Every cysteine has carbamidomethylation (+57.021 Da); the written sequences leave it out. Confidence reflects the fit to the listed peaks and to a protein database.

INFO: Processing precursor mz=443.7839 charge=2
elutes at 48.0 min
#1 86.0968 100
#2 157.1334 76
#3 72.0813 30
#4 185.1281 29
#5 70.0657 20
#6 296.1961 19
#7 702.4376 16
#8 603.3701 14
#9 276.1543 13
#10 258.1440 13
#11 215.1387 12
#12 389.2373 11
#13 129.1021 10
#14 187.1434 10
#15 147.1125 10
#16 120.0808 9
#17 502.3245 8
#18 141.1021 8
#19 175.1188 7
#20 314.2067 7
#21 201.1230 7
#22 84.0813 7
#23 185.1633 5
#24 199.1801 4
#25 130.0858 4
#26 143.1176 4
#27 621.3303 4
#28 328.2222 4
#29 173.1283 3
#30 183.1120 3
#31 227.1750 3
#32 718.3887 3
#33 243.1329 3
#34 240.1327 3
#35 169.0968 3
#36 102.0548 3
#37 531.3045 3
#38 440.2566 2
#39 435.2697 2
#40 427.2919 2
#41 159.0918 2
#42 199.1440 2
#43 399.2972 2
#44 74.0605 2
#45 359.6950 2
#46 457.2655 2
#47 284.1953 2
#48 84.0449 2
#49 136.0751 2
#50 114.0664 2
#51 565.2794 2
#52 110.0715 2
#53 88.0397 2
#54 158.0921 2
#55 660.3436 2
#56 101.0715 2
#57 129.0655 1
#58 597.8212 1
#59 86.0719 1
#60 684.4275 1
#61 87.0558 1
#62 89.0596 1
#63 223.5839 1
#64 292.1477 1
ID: ALVTLIEK 99%
Molecular formula: C41H75N9O12 | Calculated monoisotopic mass: 885.5535 Da | Mass error: -0.3 ppm | Matched intensity: 81% | Backbone bonds with an ion: 6 of 7 | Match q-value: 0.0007 | Protein match: Glutathione S-transferase F9 (GSTF9, O80852) | Taxon: Arabidopsis thaliana
Peak labels: 86.0968: immonium L/I, 157.1334: a2, 72.0813: immonium V, 185.1281: b2, 296.1961: int LVT-H2O, 702.4376: y6, 603.3701: y5, 276.1543: y2, 258.1440: y2-H2O, 215.1387: int TL, 389.2373: y3, 129.1021: y1-H2O, 187.1434: int TL-CO, 147.1125: y1, 502.3245: y4, 314.2067: int LVT, 201.1230: int VT, 84.0813: immonium K-NH3, 199.1801: int LI-CO, 130.0858: y1-NH3, 328.2222: int TLI, 173.1283: int VT-CO, 183.1120: int VT-H2O, 227.1750: int LI, 243.1329: int IE, 102.0548: immonium E, 435.2697: prec-NH3(2+), 427.2919: int LVTL, 74.0605: immonium T, 457.2655: int TLIE, 284.1953: b3, 84.0449: immonium E-H2O, 684.4275: y6-H2O

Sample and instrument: The origin of the sample is Arabidopsis thaliana. Recorded for this sample: treatment: bait: anti-FLAG immunoprecipitation; extract: anti-FLAG immunoprecipitate. The digestion used trypsin. Tandem mass spectra were obtained on Q Exactive by means of HCD fragmentation.